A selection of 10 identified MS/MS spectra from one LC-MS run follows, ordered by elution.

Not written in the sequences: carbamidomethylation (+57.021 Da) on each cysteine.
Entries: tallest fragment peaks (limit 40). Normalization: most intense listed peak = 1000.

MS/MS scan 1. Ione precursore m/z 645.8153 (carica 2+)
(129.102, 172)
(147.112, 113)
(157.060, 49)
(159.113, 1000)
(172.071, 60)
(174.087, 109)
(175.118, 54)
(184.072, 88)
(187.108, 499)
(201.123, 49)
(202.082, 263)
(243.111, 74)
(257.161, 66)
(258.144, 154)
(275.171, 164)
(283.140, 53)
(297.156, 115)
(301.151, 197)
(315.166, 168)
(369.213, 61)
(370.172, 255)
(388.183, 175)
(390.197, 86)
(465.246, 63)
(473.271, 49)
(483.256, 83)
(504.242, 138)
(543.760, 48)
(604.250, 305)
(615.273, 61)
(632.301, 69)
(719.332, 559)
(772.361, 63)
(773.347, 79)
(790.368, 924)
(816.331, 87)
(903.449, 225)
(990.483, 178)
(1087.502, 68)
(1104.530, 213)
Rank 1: SVNSLASQNDQK (0.99)
Monoisotopic mass: 1289.6212 Da; Explained intensity: 90%; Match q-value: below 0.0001; Residues whose order the peaks leave open: S1-V2
Ion assignments: a2 = 159.113, y7 = 790.368, y6 = 719.332, b2 = 187.108, int(NS) = 202.082, b4-18 = 370.172, y8 = 903.449, y10 = 1104.530, b3 = 301.151, y9 = 990.483, b4 = 388.183, y1-18 = 129.102, int(NSL) = 315.166, y2 = 275.171, y2-17 = 258.144, y4 = 504.242, int(NSL-18) = 297.156, y1 = 147.112, int(NS-28) = 174.087, int(NS-18) = 184.072, y3 = 390.197, b5-18 = 483.256, y7-17 = 773.347, int(QN) = 243.111, y5 = 632.301, y10-17 = 1087.502, y2-18 = 257.161, y7-18 = 772.361, y5-17 = 615.273, b3-18 = 283.140, int(SL) = 201.123, y10-18(2+) = 543.760

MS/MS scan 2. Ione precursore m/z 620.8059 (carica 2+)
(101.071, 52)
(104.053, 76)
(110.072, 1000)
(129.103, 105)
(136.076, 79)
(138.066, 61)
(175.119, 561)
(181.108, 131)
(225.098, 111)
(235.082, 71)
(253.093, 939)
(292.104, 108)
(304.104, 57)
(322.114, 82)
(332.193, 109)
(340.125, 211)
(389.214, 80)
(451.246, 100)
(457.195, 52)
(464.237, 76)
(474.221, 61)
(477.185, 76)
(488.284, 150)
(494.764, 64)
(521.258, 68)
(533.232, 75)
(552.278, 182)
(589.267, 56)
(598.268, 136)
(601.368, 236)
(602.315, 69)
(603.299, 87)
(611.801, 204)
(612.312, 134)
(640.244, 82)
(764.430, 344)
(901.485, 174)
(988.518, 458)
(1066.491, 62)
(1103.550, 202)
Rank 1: HDSHYIVVDR (0.99)
Monoisotopic mass: 1239.5996 Da; Explained intensity: 78%; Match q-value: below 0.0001; Taxon: Nematostella vectensis; Residues whose order the peaks leave open: V8-D9
Ion assignments: immonium H = 110.072, b2 = 253.093, y1 = 175.119, y8 = 988.518, y6 = 764.430, y5 = 601.368, b3 = 340.125, prec-18(2+) = 611.801, y9 = 1103.550, y9(2+) = 552.278, y7 = 901.485, y4 = 488.284, a2 = 225.098, y7(2+) = 451.246, b3-18 = 322.114, b5 = 640.244, y3 = 389.214, immonium Y = 136.076, b4 = 477.185, b2-18 = 235.082, y8(2+) = 494.764, b9 = 1066.491

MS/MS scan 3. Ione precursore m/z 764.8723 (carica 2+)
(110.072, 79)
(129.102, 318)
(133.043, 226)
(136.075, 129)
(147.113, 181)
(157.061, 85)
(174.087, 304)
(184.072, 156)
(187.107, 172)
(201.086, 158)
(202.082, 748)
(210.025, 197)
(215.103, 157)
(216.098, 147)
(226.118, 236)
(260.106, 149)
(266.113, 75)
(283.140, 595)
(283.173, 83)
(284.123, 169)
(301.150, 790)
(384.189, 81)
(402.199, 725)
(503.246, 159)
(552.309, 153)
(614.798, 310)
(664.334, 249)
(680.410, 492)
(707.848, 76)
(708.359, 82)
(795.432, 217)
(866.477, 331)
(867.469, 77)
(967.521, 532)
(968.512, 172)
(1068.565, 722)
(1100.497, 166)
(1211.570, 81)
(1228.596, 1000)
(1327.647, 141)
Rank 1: NSVCTTADYTLRK (0.99)
Monoisotopic mass: 1527.7351 Da; Explained intensity: 74%; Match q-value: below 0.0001; Taxon: Nematostella vectensis; Residues whose order the peaks leave open: Y9-R12
Ion assignments: y10 = 1228.596, b3 = 301.150, b2 = 202.082, y9 = 1068.565, b3-18 = 283.140, y8 = 967.521, y5 = 680.410, y7 = 866.477, y1-18 = 129.102, y10(2+) = 614.798, a2 = 174.087, y11(2+) = 664.334, immonium C(cam) = 133.043, y6 = 795.432, y1 = 147.113, int(SV) = 187.107, b3-17 = 284.123, b2-18 = 184.072, int(VC) = 260.106, y11 = 1327.647, immonium Y = 136.075, y10-17 = 1211.570, y12(2+) = 707.848

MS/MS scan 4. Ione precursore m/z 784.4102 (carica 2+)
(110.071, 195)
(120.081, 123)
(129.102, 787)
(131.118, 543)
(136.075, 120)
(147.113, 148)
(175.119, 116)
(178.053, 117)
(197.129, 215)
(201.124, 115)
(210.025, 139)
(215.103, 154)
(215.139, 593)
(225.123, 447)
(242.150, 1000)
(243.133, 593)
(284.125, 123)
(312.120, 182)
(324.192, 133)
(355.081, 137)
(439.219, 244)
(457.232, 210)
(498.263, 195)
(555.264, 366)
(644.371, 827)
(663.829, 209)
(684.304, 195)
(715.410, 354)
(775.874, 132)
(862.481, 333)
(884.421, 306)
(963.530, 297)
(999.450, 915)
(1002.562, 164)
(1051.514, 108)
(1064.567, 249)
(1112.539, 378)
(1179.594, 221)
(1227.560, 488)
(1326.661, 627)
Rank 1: LQFDTTFAPNTGKK (0.99)
Monoisotopic mass: 1566.8042 Da; Explained intensity: 45%; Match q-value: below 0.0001; Taxon: Nematostella vectensis; Residues whose order the peaks leave open: L1-Q2, P9-K13
Ion assignments: b2 = 242.150, y6 = 644.371, y1-18 = 129.102, y12 = 1326.661, b2-17 = 225.123, y7 = 715.410, y8 = 862.481, y9 = 963.530, y10 = 1064.567, y11 = 1179.594, y12(2+) = 663.829, int(PNTGK) = 498.263, y1 = 147.113, immonium F = 120.081

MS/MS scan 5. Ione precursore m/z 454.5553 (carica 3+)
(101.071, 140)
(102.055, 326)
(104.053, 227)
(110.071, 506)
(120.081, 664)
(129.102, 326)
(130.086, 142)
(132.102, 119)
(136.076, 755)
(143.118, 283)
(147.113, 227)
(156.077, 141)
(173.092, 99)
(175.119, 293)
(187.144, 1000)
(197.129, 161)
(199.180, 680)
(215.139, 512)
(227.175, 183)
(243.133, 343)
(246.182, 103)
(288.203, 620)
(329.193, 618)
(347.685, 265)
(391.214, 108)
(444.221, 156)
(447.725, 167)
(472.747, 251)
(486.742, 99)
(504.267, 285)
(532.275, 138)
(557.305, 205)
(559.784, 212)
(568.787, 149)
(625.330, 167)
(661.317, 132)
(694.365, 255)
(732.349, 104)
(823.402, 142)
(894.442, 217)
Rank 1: TLMDDFQQHVK (0.90)
Monoisotopic mass: 1360.6445 Da; Explained intensity: 35%; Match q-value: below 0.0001; Taxon: Nematostella vectensis; Residues whose order the peaks leave open: T1-L2, M3-H9
Ion assignments: a2 = 187.144, immonium F = 120.081, b2 = 215.139, immonium H = 110.071, y1-18 = 129.102, immonium M = 104.053, y1 = 147.113, b2-18 = 197.129, y1-17 = 130.086, immonium Q = 101.071, y2 = 246.182

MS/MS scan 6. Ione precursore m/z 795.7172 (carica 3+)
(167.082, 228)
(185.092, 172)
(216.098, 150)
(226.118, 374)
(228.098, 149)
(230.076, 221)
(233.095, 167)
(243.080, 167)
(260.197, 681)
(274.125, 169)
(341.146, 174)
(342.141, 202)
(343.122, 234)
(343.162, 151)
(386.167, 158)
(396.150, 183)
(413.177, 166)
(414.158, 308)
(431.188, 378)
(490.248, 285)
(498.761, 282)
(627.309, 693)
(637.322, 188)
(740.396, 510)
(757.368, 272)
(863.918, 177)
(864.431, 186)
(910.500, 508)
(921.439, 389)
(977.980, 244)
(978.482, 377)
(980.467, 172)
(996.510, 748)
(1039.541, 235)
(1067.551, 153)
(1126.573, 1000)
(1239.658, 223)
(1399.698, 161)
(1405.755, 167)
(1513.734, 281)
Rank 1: SGTNALDNVNCISEGIIHDDLK (0.99)
Monoisotopic mass: 2384.1278 Da; Explained intensity: 68%; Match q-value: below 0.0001; Taxon: Nematostella vectensis; Residues whose order the peaks leave open: S1-A5, N8-V9, G15-I16, L21-K22
Ion assignments: y10 = 1126.573, y5 = 627.309, y2 = 260.197, y6 = 740.396, y8 = 910.500, y16(2+) = 921.439, b5 = 431.188, y17(2+) isotope = 978.482, b5-17 = 414.158, y4 = 490.248, y13 = 1513.734, y13(2+) = 757.368, y17(2+) = 977.980, y9 = 1039.541, b4-17 = 343.122, y11 = 1239.658, int(DN) = 230.076, b4-18 = 342.141, y15(2+) = 863.918, b5-18 = 413.177, y12 = 1399.698, int(LDN) = 343.162, int(TN) = 216.098, b3-18 = 228.098

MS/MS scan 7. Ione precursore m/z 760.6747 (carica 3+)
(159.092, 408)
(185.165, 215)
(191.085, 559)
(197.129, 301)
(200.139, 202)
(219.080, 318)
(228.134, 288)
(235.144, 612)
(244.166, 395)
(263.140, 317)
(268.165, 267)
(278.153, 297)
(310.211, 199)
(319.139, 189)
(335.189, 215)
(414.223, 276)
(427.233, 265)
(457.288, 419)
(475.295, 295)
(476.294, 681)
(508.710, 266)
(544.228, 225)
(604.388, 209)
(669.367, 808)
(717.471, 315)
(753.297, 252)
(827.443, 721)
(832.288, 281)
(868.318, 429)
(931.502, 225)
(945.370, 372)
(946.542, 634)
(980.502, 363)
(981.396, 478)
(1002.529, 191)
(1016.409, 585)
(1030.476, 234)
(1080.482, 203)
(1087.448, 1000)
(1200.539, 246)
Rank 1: [+42.0106]-MYQHDDIAALVIDNGSGMCK (0.90)
Monoisotopic mass: 2279.0021 Da; Explained intensity: 29%; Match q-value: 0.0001; Taxon: Nematostella vectensis; Residues whose order the peaks leave open: M1-D6, N14-K20
Ion assignments: b9 = 1087.448, b8 = 1016.409, y9 = 981.396, y8 = 868.318, b7 = 945.370, b6 = 832.288, b8(2+) = 508.710, y7 = 753.297, b10 = 1200.539, b9(2+) = 544.228, y10 = 1080.482

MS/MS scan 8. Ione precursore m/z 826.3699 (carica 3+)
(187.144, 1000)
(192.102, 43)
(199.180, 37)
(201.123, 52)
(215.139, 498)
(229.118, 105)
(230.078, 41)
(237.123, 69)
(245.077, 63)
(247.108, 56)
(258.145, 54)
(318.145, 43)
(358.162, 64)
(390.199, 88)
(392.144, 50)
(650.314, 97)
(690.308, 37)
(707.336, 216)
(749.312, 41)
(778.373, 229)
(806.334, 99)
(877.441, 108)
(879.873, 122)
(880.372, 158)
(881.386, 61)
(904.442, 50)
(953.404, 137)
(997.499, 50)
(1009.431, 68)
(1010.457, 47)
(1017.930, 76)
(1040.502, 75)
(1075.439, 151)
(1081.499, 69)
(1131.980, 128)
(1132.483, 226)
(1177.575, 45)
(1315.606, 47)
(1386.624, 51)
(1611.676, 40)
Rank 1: TLLDEFFNCCHYVAGPYNEK (0.99)
Monoisotopic mass: 2476.0828 Da; Explained intensity: 84%; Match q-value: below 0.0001; Taxon: Nematostella vectensis; Residues whose order the peaks leave open: T1-L2, C9-H11, P16-Y17, N18-K20
Ion assignments: a2 = 187.144, b2 = 215.139, y7 = 778.373, y18(2+) isotope = 1132.483, y6 = 707.336, y14(2+) isotope = 880.372, y17(2+) = 1075.439, y15(2+) = 953.404, y18(2+) = 1131.980, y14(2+) = 879.873, y8 = 877.441, int(LD) = 229.118, y13(2+) = 806.334, y5 = 650.314, y3 = 390.199, y16(2+) = 1017.930, y9 = 1040.502, int(LDE) = 358.162, int(DE) = 245.077, y2-18 = 258.145, int(LD-28) = 201.123, int(DEF) = 392.144, int(GPY) = 318.145, y12(2+) = 749.312, y13 = 1611.676, y6-17 = 690.308

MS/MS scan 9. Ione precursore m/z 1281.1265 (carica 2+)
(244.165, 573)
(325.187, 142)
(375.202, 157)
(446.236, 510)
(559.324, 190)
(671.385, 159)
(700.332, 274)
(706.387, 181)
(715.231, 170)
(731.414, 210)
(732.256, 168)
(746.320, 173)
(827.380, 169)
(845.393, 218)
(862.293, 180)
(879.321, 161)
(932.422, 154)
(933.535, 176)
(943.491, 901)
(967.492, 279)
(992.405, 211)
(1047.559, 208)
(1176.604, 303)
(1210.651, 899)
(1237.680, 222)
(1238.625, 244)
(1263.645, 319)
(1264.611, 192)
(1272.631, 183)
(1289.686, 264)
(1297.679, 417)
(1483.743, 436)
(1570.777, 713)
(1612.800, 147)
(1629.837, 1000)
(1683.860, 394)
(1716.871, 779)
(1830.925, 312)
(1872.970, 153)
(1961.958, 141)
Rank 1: SLEEETGVSPGWIENGGLFIANNK (0.90)
Monoisotopic mass: 2560.2445 Da; Explained intensity: 38%; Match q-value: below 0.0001; Taxon: Nematostella vectensis; Residues whose order the peaks leave open: S1-T6, P10-W12, N15-L18, N22-K24
Ion assignments: y15 = 1629.837, y16 = 1716.871, y4 = 446.236, y11 = 1176.604, y12 = 1289.686, b8 = 845.393, y10 = 1047.559, y5 = 559.324, prec-17(2+) = 1272.631, y6 = 706.387, b7 = 746.320, b8-18 = 827.380, y3 = 375.202, b9 = 932.422, y18 = 1872.970, y15-17 = 1612.800

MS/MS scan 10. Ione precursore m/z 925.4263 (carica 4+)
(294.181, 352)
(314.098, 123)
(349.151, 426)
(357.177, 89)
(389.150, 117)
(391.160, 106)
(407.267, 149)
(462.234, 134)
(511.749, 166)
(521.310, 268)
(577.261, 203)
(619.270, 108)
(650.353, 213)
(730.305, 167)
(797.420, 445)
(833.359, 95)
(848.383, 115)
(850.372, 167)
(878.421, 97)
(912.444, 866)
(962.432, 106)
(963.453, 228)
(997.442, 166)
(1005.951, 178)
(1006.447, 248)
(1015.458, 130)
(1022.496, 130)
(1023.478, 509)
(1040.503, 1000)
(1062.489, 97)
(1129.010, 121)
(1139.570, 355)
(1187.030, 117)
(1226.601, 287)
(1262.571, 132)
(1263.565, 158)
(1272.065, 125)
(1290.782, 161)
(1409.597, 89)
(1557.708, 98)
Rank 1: YGQLDCLINNAGTHPDATSIDDTSVQDFENLFK (0.99)
Monoisotopic mass: 3697.6842 Da; Explained intensity: 83%; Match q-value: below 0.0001; Taxon: Nematostella vectensis; Residues whose order the peaks leave open: Y1-Q3, C6-L7, N9-A11, G12-H14, P15-D21, D22-T23, F32-K33
Ion assignments: y8 = 1040.503, y7 = 912.444, y8-17 = 1023.478, y6 = 797.420, b3 = 349.151, y9 = 1139.570, y2 = 294.181, y10 = 1226.601, y4 = 521.310, b19-17(2+) = 1006.447, b8 = 963.453, y5 = 650.353, b5 = 577.261, b19-18(2+) = 1005.951, b7 = 850.372, y8-18(2+) = 511.749, b11 isotope = 1263.565, y3 = 407.267, b4 = 462.234, b11 = 1262.571, y8-18 = 1022.496, b21(2+) = 1129.010, int(LDC) = 389.150, int(QDF) = 391.160, b18-18(2+) = 962.432, b14 = 1557.708, b20-18(2+) = 1062.489, int(QLD) = 357.177

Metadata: Organism(s): Nematostella vectensis. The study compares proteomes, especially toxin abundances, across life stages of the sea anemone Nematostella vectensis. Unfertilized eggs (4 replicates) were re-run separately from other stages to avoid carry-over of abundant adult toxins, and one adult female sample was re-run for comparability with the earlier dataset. Proteins were subjected to digestion with trypsin. Fragmentation: HCD; instrument: Q Exactive.